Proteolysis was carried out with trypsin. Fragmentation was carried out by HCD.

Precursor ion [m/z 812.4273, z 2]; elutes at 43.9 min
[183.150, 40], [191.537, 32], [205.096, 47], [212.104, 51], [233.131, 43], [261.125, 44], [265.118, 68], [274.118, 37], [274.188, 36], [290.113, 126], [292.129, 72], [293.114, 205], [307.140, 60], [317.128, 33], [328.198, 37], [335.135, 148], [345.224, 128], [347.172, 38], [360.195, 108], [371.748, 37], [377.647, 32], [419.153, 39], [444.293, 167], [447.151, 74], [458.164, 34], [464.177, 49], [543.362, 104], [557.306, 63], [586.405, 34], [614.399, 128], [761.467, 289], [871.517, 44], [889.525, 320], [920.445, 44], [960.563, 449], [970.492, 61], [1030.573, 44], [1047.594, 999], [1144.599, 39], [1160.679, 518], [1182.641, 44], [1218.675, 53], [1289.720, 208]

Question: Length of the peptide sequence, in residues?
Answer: Residues: 15.

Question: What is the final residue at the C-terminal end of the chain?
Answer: Arginine, i.e. R.

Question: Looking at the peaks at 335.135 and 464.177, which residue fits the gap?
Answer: Gap of 129.042 observed, consistent with residue mass 129.043 for glutamate (E).

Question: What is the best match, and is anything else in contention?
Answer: GNYELSAQFAVVAVR
ID confidence: confident, 99%
Alternatives: n/a

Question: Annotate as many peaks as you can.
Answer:
* 265.118 = internal-YE-28
* 274.188 = y2
* 293.114 = internal-YE
* 307.140 = a3
* 317.128 = b3-18
* 328.198 = y3-17
* 335.135 = b3
* 345.224 = y3
* 347.172 = internal-AQF
* 444.293 = y4
* 447.151 = b4-17
* 464.177 = b4
* 543.362 = y5
* 614.399 = y6
* 761.467 = y7
* 889.525 = y8
* 960.563 = y9
* 1030.573 = y10-17
* 1047.594 = y10
* 1160.679 = y11
* 1289.720 = y12

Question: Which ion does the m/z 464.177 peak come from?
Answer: The peak at m/z 464.177 belongs to b4, i.e. the first 4 residues (GNYE), charge 1+.

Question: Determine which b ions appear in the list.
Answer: b3 and b4.

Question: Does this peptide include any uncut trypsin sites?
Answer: None were missed.